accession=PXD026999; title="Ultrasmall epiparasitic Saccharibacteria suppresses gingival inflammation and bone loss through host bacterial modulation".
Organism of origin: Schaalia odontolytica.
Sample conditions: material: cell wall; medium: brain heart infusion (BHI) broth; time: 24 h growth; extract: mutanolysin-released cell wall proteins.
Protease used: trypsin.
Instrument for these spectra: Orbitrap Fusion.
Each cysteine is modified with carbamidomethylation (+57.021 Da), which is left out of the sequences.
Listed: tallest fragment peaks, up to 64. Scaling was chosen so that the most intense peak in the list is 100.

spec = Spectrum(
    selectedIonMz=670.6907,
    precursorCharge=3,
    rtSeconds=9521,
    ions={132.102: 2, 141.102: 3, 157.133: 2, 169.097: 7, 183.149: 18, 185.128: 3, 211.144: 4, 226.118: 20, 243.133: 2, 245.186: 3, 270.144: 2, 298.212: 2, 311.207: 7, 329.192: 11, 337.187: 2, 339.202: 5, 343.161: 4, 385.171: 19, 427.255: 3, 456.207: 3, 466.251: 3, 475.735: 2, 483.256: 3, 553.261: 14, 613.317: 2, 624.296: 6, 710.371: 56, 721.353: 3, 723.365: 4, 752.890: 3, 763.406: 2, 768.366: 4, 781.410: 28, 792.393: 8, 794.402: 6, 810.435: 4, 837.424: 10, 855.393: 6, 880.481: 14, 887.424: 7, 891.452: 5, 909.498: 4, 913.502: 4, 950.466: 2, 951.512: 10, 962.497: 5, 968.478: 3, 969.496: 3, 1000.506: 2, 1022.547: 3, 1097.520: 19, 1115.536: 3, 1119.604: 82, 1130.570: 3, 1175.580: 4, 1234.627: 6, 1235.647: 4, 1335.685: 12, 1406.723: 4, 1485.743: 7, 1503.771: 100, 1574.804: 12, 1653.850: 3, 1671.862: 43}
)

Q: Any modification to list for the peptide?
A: Nope.

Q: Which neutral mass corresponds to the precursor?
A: 2009.050 Da. Working: subtract the proton mass 1.00728 from the m/z, then multiply by 3.

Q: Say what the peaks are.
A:
* 329.19 = y3 +PGR
* 466.25 = y4 +H
* 613.32 = y5 +F
* 710.37 = y6 +P
* 781.41 = y7 +A
* 880.48 = y8 +V
* 951.51 = y9 +A
* 1022.55 = y10 +A
* 1119.60 = y11 +P
* 1234.63 = y12 +D
* 1335.69 = y13 +T
* 1406.72 = y14 +A
* 1503.77 = y15 +P
* 1574.80 = y16 +A
* 1671.86 = y17 +P
* 226.12 = b3 +GAP
* 339.20 = b4 +I
* 891.45 = b10
* 1130.57 = b13 +PAA
* 1485.74 = y15-H2O
* 1653.85 = y17-H2O
* 311.21 = a4
* 141.10 = AP-CO internal
* 169.10 = AP internal
* 183.15 = PI-CO internal
* 211.14 = PI internal
* 270.14 = PAT internal
* 337.19 = PAPA internal
* 385.17 = PATD internal
* 553.26 = PAPATD internal

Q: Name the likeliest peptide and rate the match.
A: GAPIPAPATDPAAVAPFHPGR
Certainty: confident, 99%

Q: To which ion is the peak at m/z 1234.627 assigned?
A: The peak at m/z 1234.627 belongs to y12, i.e. the last 12 residues (DPAAVAPFHPGR), charge 1+.